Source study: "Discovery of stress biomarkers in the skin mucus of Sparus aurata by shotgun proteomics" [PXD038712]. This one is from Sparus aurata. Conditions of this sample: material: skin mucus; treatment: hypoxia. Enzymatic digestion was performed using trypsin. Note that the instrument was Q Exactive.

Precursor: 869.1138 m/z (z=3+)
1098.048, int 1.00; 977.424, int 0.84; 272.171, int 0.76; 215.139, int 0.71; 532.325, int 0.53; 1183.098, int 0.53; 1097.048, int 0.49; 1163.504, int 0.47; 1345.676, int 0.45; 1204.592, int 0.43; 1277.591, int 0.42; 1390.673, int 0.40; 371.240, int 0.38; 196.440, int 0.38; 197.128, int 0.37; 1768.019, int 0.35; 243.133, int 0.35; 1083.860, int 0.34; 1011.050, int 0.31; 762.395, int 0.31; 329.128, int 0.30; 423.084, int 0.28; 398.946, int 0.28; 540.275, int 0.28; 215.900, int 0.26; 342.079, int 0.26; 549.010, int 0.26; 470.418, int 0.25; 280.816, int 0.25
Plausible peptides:
1. EIAVGDSDGRVFVYEVGEQIAVPR	0.60
Precursor neutral mass: 2604.320 Da
Fragment assignments: {"272.17": "y2 +PR", "371.24": "y3 +V", "1097.05": "y20++", "243.13": "b2 +EI", "1345.68": "b13", "215.14": "a2"}